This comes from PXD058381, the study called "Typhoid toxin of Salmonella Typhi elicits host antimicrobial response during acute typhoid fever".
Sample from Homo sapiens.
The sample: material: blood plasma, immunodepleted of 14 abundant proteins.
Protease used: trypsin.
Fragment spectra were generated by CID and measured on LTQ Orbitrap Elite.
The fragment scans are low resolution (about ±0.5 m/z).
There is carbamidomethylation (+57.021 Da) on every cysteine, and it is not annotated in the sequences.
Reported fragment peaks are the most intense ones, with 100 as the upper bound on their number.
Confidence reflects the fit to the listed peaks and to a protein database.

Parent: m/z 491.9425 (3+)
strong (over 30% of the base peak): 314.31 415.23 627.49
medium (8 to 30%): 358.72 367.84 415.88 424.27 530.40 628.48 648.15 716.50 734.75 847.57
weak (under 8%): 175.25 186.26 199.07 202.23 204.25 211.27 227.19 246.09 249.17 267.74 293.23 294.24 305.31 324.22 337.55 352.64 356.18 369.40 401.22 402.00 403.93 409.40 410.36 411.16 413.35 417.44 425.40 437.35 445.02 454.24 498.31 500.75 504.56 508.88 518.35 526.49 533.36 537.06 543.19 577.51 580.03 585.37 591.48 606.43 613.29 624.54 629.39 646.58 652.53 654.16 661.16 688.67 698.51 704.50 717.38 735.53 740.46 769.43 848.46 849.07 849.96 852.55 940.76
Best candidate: [+27.9949]-RHPDLSIPELLR
Estimated confidence: 80%
Annotated peaks: {"175.25": "y1", "267.74": "b4++", "314.31": "y5++", "324.22": "b5++", "358.72": "b9+++ or b6-H2O++", "367.84": "b6++", "415.23": "b7-H2O++", "424.27": "b7++", "530.40": "y4", "627.49": "y5", "628.48": "y5 13C", "716.50": "b6-H2O", "717.38": "b6-H2O 13C", "847.57": "b7", "848.46": "b7 13C"}